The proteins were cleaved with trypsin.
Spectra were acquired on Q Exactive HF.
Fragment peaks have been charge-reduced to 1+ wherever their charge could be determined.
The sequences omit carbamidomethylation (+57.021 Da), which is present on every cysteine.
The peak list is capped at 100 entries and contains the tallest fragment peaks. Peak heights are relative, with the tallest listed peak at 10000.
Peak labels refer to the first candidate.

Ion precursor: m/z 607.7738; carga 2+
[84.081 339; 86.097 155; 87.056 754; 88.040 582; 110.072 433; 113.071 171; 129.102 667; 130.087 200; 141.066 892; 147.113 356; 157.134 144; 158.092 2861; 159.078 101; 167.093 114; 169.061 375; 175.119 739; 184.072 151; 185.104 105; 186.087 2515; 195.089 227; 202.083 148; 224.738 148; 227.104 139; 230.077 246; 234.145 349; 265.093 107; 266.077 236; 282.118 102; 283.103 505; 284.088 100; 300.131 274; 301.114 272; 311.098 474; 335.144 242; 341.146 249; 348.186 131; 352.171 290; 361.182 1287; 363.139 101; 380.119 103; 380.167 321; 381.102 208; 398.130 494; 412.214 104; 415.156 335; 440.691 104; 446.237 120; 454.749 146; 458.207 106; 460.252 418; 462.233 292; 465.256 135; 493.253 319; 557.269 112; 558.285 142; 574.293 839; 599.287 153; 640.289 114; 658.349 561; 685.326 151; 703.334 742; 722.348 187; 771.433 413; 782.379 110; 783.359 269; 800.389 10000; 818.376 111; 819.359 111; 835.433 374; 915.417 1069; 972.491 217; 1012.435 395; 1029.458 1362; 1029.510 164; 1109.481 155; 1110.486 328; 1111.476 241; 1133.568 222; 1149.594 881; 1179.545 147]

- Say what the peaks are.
  175.119: y1 +R
361.182: y3 +GE
460.252: y4 +V
574.293: y5 +N
703.334: y6 +E
352.171: y6²⁺
800.389: y7 +P
915.417: y8 +D
458.207: y8²⁺
1029.458: y9 +N
186.087: b2 +NA
300.131: b3 +N
415.156: b4 +D
557.269: y5-NH3
685.326: y6-H2O
782.379: y7-H2O
783.359: y7-NH3
1012.435: y9-NH3
169.061: b2-NH3
282.118: b3-H2O
283.103: b3-NH3
398.130: b4-NH3
87.056: a1
158.092: a2
202.083: int(ND-CO)
227.104: int(PE)
230.077: int(ND)
301.114: int(AND)
341.146: int(PEN)
88.040: imm. D

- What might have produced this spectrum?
  1) NANDPENVGER - 0.99

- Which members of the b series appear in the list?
  b2, b3 and b4.

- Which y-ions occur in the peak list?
  y1, y3, y4, y5, y6, y7, y8 and y9.

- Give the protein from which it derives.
  Pleiotropic ABC efflux transporter of multiple drugs (PDR5, P33302, Saccharomyces cerevisiae), residues 826 to 836.

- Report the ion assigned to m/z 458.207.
  That's y8²⁺ at m/z 458.207, in other words the last 8 residues (DPENVGER), charge 2+.